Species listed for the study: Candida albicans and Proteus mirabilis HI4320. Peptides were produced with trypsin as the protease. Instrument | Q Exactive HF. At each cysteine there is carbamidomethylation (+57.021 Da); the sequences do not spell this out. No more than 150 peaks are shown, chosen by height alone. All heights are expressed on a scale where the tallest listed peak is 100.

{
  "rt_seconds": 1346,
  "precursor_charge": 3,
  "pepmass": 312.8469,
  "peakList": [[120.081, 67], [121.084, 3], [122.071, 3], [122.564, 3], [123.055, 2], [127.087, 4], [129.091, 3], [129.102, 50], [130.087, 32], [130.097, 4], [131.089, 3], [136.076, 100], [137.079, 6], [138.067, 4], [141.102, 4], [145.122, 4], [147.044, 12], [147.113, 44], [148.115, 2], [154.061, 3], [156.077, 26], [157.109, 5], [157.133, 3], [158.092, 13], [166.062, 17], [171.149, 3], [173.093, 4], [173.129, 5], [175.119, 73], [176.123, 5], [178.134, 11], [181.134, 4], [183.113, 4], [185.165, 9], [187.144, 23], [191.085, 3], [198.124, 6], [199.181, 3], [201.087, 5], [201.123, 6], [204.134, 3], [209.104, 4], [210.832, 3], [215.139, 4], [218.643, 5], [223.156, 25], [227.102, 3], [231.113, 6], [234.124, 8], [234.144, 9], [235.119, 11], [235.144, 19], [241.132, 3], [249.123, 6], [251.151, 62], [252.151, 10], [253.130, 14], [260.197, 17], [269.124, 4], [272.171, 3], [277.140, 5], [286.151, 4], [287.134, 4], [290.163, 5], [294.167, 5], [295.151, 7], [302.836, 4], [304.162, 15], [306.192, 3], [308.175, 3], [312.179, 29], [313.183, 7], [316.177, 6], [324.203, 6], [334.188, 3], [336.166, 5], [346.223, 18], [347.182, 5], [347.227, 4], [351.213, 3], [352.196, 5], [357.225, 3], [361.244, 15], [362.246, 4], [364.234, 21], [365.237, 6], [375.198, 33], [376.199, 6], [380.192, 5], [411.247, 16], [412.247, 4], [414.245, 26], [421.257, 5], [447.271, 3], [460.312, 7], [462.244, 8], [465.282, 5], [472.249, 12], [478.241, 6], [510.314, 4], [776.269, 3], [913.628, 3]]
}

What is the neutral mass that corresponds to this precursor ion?
Computed: 935.519 Da. Method: (m/z − 1.00728) × 3.

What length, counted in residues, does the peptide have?
Length: 8 residues.

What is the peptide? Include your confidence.
* IHLTPAER (confident, 99%)

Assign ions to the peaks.
* 175.119 = y1 +R
* 304.162 = y2 +E
* 375.198 = y3 +A
* 472.249 = y4 +P
* 251.151 = b2 +IH
* 364.234 = b3 +L
* 465.282 = b4 +T
* 157.109 = y1-H2O
* 158.092 = y1-NH3
* 286.151 = y2-H2O
* 287.134 = y2-NH3
* 346.223 = b3-H2O
* 447.271 = b4-H2O
* 223.156 = a2
* 334.188 = int(HLT-H2O)
* 352.196 = int(HLT)
* 176.123 = y1+i
* 252.151 = b2+i
* 347.227 = b3-H2O+i
* 365.237 = b3+i
* 376.199 = y3+i